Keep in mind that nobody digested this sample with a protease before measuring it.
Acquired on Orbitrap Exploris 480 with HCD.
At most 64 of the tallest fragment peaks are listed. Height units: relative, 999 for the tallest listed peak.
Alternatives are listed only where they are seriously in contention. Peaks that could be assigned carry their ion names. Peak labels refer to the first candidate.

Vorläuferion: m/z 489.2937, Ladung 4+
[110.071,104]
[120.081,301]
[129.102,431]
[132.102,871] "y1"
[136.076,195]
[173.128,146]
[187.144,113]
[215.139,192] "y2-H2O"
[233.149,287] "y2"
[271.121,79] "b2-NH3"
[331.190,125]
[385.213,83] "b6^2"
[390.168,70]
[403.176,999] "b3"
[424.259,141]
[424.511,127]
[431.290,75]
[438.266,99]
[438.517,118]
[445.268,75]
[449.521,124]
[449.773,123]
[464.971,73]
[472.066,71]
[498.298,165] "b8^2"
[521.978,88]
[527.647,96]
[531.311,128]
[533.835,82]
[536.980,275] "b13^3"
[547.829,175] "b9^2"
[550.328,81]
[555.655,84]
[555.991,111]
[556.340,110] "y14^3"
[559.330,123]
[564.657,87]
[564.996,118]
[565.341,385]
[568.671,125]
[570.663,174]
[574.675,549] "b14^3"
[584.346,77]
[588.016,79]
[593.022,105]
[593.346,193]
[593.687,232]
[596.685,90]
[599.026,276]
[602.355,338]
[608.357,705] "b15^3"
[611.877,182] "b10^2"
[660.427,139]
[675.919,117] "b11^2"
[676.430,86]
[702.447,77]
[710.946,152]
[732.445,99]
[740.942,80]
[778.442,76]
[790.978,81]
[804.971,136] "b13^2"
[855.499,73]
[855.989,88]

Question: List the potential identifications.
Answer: MRDPIRILVKKEELTL
Confidence: 99%

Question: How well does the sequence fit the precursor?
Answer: With a calculated m/z of 489.2934, the error comes to +0.6 ppm.

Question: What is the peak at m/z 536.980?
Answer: The ion b13^3 accounts for m/z 536.980: the first 13 residues (MRDPIRILVKKEE), charge 3+.

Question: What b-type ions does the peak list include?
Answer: b3, b6, b8, b9, b10, b11, b13, b14 and b15.

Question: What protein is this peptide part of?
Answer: Eukaryotic initiation factor 4A-I (EIF4A1, P60842, Homo sapiens), residues 228 to 243 (shared; other genes: 1).